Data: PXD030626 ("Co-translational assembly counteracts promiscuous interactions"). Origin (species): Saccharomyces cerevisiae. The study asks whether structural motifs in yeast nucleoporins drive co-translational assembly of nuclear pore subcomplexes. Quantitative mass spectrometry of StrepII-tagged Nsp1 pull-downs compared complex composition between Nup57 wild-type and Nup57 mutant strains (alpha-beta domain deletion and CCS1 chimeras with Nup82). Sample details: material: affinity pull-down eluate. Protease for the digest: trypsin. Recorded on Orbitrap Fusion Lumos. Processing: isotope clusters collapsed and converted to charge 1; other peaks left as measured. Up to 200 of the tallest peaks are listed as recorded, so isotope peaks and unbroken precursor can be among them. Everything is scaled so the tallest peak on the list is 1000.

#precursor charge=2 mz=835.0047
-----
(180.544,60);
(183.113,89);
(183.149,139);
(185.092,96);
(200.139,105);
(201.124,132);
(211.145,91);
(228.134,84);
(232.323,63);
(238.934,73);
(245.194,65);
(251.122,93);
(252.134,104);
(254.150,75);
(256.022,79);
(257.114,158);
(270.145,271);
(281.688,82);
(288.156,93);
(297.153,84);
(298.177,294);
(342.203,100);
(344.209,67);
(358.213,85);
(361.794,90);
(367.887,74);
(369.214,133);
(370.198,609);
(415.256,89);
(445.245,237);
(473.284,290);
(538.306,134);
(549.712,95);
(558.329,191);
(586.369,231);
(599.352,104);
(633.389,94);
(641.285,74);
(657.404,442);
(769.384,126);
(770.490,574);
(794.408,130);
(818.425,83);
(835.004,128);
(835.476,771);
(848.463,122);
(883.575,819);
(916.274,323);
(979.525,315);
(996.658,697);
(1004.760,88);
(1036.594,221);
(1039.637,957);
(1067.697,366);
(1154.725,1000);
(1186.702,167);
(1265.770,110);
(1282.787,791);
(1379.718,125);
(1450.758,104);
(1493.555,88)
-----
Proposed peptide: LSSVQSAILLAIGLQR
Confidence in the match: firm, 99%
Close rivals: -
Modified residues: none
Formula: C74H133N21O22
Precursor mass error: +0.9 ppm
Share of listed intensity explained: 47%
Bond coverage: 11 of 15
Source protein: RNA cytidine acetyltransferase (KRE33, P53914)
Protein positions: 877-892
Species: Saccharomyces cerevisiae
Observed mass: 1667.995 Da
Residues whose order the peaks leave open: L1-S2, G13-R16
Assignments: 183.113 [b2-H2O]; 200.139 [internal-VQ-CO]; 201.124 [b2]; 228.134 [internal-VQ]; 270.145 [b3-H2O]; 288.156 [b3]; 369.214 [b4-H2O]; 473.284 [y4]; 586.369 [y5]; 633.389 [y12-NH3++]; 657.404 [y6]; 770.490 [y7]; 835.004 [precursor++]; 883.575 [y8]; 996.658 [y9]; 1067.697 [y10]; 1154.725 [y11]; 1265.770 [y12-NH3]; 1282.787 [y12]